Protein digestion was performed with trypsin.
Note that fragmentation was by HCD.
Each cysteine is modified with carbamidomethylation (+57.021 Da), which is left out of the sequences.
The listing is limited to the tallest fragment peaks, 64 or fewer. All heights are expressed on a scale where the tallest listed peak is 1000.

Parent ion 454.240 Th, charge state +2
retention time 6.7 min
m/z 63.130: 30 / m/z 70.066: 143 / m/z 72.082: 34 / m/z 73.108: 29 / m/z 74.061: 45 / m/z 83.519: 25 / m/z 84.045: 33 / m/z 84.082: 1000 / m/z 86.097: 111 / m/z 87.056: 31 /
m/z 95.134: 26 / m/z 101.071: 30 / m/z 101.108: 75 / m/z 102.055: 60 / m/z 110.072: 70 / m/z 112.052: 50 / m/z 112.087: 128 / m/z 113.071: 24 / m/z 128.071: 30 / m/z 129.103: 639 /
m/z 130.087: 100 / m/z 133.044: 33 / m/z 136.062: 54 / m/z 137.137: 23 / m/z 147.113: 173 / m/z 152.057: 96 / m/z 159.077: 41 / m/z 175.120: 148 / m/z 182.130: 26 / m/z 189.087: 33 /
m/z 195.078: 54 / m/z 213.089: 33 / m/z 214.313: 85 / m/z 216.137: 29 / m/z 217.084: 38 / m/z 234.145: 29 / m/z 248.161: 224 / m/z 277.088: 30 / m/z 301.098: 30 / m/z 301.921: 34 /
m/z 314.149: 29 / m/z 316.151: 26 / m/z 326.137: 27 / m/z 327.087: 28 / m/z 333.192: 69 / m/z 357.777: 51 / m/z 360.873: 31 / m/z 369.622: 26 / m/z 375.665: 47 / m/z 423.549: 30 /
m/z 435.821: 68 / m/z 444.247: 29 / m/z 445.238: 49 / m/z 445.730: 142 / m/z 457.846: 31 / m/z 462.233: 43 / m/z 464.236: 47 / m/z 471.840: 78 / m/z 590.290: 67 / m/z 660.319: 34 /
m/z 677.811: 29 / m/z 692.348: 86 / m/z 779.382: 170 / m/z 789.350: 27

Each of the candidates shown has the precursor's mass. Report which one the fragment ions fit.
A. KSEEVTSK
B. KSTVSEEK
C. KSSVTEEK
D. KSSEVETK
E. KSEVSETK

Choice E, KSEVSETK.

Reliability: very high
Annotation: immonium V = 72.082, immonium T = 74.061, immonium E-H2O = 84.045, immonium K-NH3 = 84.082, a1 = 101.108, immonium E = 102.055, y1-H2O = 129.103, y1-NH3 = 130.087, y1 = 147.113, b2 = 216.137, y2 = 248.161, internal-SEV = 316.151, b4 = 444.247, parent-H2O++ = 445.238, parent-NH3++ = 445.730, y4 = 464.236, b6 = 660.319, y6 = 692.348, y7 = 779.382